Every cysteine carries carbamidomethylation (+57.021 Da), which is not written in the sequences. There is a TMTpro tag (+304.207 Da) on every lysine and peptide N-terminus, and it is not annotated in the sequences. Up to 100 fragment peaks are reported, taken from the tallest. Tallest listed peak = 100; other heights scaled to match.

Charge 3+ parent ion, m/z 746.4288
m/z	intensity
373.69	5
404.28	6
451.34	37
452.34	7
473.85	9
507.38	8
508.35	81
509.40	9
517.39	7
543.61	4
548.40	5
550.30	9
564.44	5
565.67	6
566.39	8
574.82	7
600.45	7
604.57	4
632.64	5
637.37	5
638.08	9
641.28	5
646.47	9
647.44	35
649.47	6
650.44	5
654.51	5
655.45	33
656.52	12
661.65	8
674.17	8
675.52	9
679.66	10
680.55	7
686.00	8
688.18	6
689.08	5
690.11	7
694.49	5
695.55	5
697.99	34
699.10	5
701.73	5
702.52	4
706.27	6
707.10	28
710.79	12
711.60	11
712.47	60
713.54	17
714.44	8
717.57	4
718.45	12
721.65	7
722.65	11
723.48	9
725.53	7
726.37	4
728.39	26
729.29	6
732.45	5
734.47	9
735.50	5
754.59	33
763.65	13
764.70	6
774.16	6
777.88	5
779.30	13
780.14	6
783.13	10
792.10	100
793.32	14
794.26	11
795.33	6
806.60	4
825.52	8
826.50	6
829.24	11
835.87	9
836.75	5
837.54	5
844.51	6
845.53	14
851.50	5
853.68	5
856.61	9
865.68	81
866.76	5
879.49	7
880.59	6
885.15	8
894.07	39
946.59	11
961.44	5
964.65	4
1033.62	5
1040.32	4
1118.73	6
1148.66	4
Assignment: VLSQLTSDYTIGFGK
P(correct): 0.99
PTMs: only the fixed ones
Elemental formula: C90[13C]14H167N19[15N]4O30
Calculated mass: 2236.2600 Da
Error: +2.0 ppm
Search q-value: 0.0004
Protein match: Integrin beta-4 (ITGB4, P16144)
Position in protein: 159-173
Species: Homo sapiens
Fragment ions: 451.34 (y1) | 508.35 (y2) | 655.45 (y3) | 712.47 (y4) | 825.52 (y5) | 646.47 (y9²⁺) | 404.28 (b1) | 517.39 (b2) | 732.45 (b4) | 845.53 (b5) | 946.59 (b6) | 473.85 (b6²⁺) | 1033.62 (b7) | 1148.66 (b8) | 707.10 (b10²⁺) | 763.65 (b11²⁺) | 792.10 (b12²⁺) | 865.68 (b13²⁺) | 894.07 (b14²⁺) | 647.44 (b9-H2O²⁺) | 697.99 (b10-H2O²⁺) | 754.59 (b11-H2O²⁺) | 783.13 (b12-H2O²⁺) | 856.61 (b13-H2O²⁺) | 452.34 (y1+i) | 509.40 (y2+i) | 713.54 (y4+i)

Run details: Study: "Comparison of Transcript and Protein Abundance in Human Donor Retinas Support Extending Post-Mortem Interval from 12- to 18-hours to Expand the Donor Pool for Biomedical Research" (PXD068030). Species of origin: Homo sapiens. Experimental condition: material: retina (macular punch inferior to fovea); mixed in multiplex: post-mortem interval 12 h and 18 h, 7 donors; fraction: high pH fraction 34% acetonitrile. Digest: trypsin. Tandem mass spectra were obtained on Orbitrap Eclipse by means of CID fragmentation. Fragments were measured at unit resolution, so match them within 0.5 m/z.